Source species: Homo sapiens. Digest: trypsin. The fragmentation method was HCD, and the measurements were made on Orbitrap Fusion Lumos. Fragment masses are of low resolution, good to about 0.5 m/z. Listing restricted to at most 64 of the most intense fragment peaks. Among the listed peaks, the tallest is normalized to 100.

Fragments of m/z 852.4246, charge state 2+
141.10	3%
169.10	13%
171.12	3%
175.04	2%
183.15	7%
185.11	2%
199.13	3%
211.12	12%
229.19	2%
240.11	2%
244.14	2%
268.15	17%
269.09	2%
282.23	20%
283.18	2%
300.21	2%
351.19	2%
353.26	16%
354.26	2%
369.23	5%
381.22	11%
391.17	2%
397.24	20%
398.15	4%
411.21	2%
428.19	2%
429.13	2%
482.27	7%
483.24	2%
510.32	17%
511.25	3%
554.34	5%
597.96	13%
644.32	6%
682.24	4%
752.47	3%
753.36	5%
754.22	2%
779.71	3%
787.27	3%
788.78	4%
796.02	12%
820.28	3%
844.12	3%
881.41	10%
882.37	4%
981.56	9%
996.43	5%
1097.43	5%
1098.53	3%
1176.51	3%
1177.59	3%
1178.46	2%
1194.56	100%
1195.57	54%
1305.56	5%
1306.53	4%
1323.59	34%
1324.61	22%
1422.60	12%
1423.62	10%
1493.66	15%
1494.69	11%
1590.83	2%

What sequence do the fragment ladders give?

Precursor neutral mass is 1702.835 Da (m/z 852.4246, charge state 2+).

With water plus a proton (19.018) as the starting point, the y ladder from the C-terminus reads:
y1 175.04: +156.02 = R
y3 391.17: +216.13 = maybe D + T, or E + S; order not shown
y4 554.34: +163.17 = Y
y5 682.24: +127.90 = K/Q
y6 753.36: +71.12 = A
y7 881.41: +128.05 = K/Q
y8 996.43: +115.02 = D
y9 1097.43: +101.00 = T
y10 1194.56: +97.13 = P
y11 1323.59: +129.03 = E
y12 1422.60: +99.01 = V
y13 1493.66: +71.06 = A
y14 1590.83: +97.17 = P
From: last y ion; to: whole peptide (MH+); difference: 113.01 = L/I

b series, read from the N-terminus, beginning at a proton (1.007):
b2 211.12: +210.11 = maybe L/I + P; order not shown
b3 282.23: +71.11 = A
b4 381.22: +98.99 = V
b5 510.32: +129.10 = E

From these steps alone: LPAVEPTD(K/Q)A(K/Q)Y[216.13 Da]R. L stands for leucine or isoleucine, which have the same mass.

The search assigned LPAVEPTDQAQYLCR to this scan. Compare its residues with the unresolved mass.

Gap 216.13 -> LC (216.093)
Calculated mass 1702.835 Da; observed 1702.835 Da.

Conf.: 99%
Fragment matches: 175.04 = y1 | 391.17 = y3 | 554.34 = y4 | 682.24 = y5 | 753.36 = y6 | 881.41 = y7 | 996.43 = y8 | 1097.43 = y9 | 1194.56 = y10 | 597.96 = y10++ | 1323.59 = y11 | 1422.60 = y12 | 1493.66 = y13 | 1590.83 = y14 | 796.02 = y14++ | 211.12 = b2 | 282.23 = b3 | 381.22 = b4 | 510.32 = b5 | 1176.51 = y10-H2O | 1177.59 = y10-NH3 | 1305.56 = y11-H2O | 183.15 = a2 | 353.26 = a4 | 482.27 = a5 | 511.25 = b5 M+1 | 754.22 = y6 M+1 | 882.37 = y7 M+1 | 1098.53 = y9 M+1 | 1178.46 = y10-NH3 M+1 | 1195.57 = y10 M+1 | 1324.61 = y11 M+1 | 1423.62 = y12 M+1 | 1494.69 = y13 M+1